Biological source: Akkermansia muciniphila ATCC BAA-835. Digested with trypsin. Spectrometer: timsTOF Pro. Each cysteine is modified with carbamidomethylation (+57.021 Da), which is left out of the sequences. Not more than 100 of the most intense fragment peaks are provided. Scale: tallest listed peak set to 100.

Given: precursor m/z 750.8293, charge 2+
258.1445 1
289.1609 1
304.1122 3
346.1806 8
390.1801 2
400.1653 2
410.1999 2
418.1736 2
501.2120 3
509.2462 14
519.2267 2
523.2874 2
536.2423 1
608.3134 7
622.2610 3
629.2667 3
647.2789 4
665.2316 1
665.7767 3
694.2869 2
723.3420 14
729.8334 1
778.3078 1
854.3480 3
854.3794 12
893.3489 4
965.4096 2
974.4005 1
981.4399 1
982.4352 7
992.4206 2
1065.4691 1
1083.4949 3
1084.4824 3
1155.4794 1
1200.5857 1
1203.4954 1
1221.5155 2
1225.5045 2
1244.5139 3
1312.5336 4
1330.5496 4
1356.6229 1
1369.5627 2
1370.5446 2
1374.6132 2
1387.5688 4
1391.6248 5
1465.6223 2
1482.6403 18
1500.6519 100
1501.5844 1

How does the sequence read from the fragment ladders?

Since the precursor at m/z 750.8293 has charge 2+, its neutral mass is 1499.644 Da.

y ions: C-terminus first, starting mass water plus a proton (19.018):
y2 289.1609: +270.1431 = a gap that may be N + R (this step gives no order)
y3 346.1806: +57.0197 = G
y4 509.2462: +163.0656 = Y
y5 608.3134: +99.0672 = V
y6 723.3420: +115.0286 = D
y7 854.3794: +131.0374 = M
y8 982.4352: +128.0558 = Q
y9 1083.4949: +101.0597 = T
y11 1330.5496: +247.0547 = a gap that may be C(+57.02) + S (this step gives no order)
y12 1387.5688: +57.0192 = G
Intact peptide (MH+) less the final y ion: 113.08 = L/I

b ions in order from the N-terminus, measured from a proton (1.007):
b 258.1445: +257.1372 = a gap that may be E + K, or R + T (this step gives no order)
b 418.1736: +160.0291 = C(+57.02)
b 519.2267: +101.0531 = T
b 647.2789: +128.0522 = Q
b 893.3489: +246.0700 = a gap that may be D + M (this step gives no order)
b 992.4206: +99.0717 = V
b 1155.4794: +163.0588 = Y
Gap from the last b ion to MH+ - H2O: 327.16 = an unassigned stretch

Given the precursor mass, the b ion at 258.1445 and the y ion at 1330.5496 break bonds that are 87.04 apart: S

Putting the steps together: LGSCTQMDVYG[gap 270.1431]. This is not a full sequence. Leu and Ile weigh the same, so both are written L.

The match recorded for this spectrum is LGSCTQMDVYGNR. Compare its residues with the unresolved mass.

NR accounts for the 270.1431 gap (calc. 270.144).
Whole peptide: calculated 1499.650 Da, measured 1499.644.

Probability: 99%
Fragment matches:
prec 1500.6519
y4 509.2462
y6 723.3420
y7 854.3794
y3 346.1806
y8 982.4352
y5 608.3134
y12 1387.5688
y11 1330.5496
y11-H2O 1312.5336
b6 647.2789
b8 893.3489
y10++ 622.2610
y9 1083.4949
y11++ 665.7767
b6-H2O 629.2667
b5-H2O 501.2120
b4 418.1736
b5 519.2267
y10-H2O 1225.5045
b4-H2O 400.1653
y8-NH3 965.4096
y12-NH3 1370.5446
y12-H2O 1369.5627
b9 992.4206
a4 390.1801
y12++ 694.2869
y9-H2O 1065.4691
b10 1155.4794
b3 258.1445
b9-H2O 974.4005
y2 289.1609